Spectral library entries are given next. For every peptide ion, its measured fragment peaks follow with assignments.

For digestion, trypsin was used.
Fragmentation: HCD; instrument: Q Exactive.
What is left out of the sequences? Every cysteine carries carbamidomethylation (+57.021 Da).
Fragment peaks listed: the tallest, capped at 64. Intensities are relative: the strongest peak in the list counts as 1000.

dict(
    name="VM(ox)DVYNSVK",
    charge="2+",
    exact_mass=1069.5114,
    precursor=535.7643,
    mz_array=[74.061,84.081,86.097,87.056,97.486,101.072,110.097,129.103,130.087,136.076,147.113,155.118,159.113,166.087,175.119,183.113,187.072,187.108,199.072,202.083,215.103,217.065,226.119,230.085,246.181,247.112,263.070,263.140,270.145,278.114,283.139,298.140,301.151,333.214,345.214,347.136,362.139,365.146,377.184,378.168,388.150,430.230,433.211,436.219,446.205,447.258,454.230,461.208,464.216,477.718,503.764,560.272,561.231,579.243,593.297,610.321,645.253,709.390,761.346,807.389,824.415,834.400,907.453,971.448],
    intensity_array=[70,141,38,28,59,24,21,193,167,177,263,152,30,1000,22,150,22,50,29,51,56,35,21,60,72,156,132,23,23,109,23,90,26,156,26,99,227,68,25,49,23,50,35,26,78,161,69,29,37,21,64,24,33,54,23,283,22,122,29,30,253,49,127,39],
    assignment=["","immonium K-NH3","","immonium N","","","","y1-H2O","y1-NH3","immonium Y","y1","","","","","b2-CH4SO","","","","","","","","","y2","b2","","","","","int(NSV-H2O)","b3-CH4SO","int(NSV)","y3","","int(YNS-H2O)","b3","int(YNS)","int(VYN)","int(DVY)","","y4-NH3","a4","","","y4","","b4","int(VYNS)","y8-NH3(2+)","precursor-CH4SO(2+)","b5-CH4SO","","","y5-NH3","y5","","y6","b7-CH4SO","y7-NH3","y7","","y8-CH4SO","y8"]
)
Estimated probability: 0.99

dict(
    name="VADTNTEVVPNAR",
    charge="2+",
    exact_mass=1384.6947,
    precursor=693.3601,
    mz_array=[97.485,97.488,101.072,102.055,110.072,112.051,129.103,130.087,133.043,133.061,136.062,136.076,143.118,147.113,152.057,158.092,171.077,171.113,175.119,178.053,185.092,186.124,187.072,189.087,198.087,199.072,201.123,210.025,212.103,213.087,215.139,216.098,217.082,226.119,230.114,244.093,244.129,244.166,245.077,249.160,256.166,259.092,261.156,271.140,277.155,283.140,286.140,288.119,334.177,405.250,417.248,440.224,457.252,466.193,482.335,556.321,655.389,784.433,795.472,885.481,982.494,999.521,1100.566,1215.587],
    intensity_array=[89,88,113,133,70,67,417,69,62,87,158,249,262,140,336,63,77,214,312,69,91,74,103,77,81,86,81,101,121,105,73,161,265,136,129,90,81,61,92,160,165,66,292,68,135,86,140,75,237,95,221,209,1000,71,61,333,546,401,76,351,98,239,118,97],
    assignment=["","","","immonium E","","","","","","","","","a2","","","y1-NH3","","b2","y1","","","","int(AD)","int(DT-CO)","int(TN-H2O)","int(DT-H2O)","","","int(PN)","","","int(TN)","int(DT)","","","","","","","","","","","","","int(PNA)","b3","int(ADT)","","","","y4-NH3","y4","","","y5","y6","y7","","y8","y9-NH3","y9","y10","y11"]
)
Estimated probability: 0.99

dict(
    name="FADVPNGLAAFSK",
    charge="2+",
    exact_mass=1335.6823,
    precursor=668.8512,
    mz_array=[97.485,97.488,101.071,102.056,120.081,120.086,129.103,130.087,131.082,136.076,147.113,159.077,159.092,169.097,175.119,187.072,187.108,189.087,191.118,197.129,210.025,212.103,215.139,217.082,219.113,226.119,234.145,242.150,243.134,251.068,262.156,269.125,286.152,288.203,298.140,334.140,334.160,337.187,354.214,365.183,381.214,382.211,405.215,408.225,425.252,436.220,452.252,453.247,457.200,459.215,496.289,507.257,523.288,524.284,643.357,671.349,693.394,779.437,807.436,836.417,837.539,848.456,904.490,1093.568],
    intensity_array=[31,55,35,31,1000,44,138,51,44,42,64,36,33,41,82,37,240,30,296,56,31,65,105,38,435,37,106,40,30,30,81,95,36,142,30,879,35,43,48,50,79,55,131,46,46,104,134,72,138,75,51,84,164,138,44,51,115,57,52,30,30,34,358,29],
    assignment=["","","","","immonium F","","y1-H2O","y1-NH3","","","y1","int(AD-CO)","","","","int(AD)","","","a2","int(VP)","","int(PN)","","","b2","","y2","int(GLA)","","","","int(PNG)","","","","b3","","","","","y3","int(PNGL)","","","","","y4","int(PNGLA)","","","","","y5","int(PNGLAA)","","","y7","","y8","","","","y9",""]
)
Estimated probability: 0.99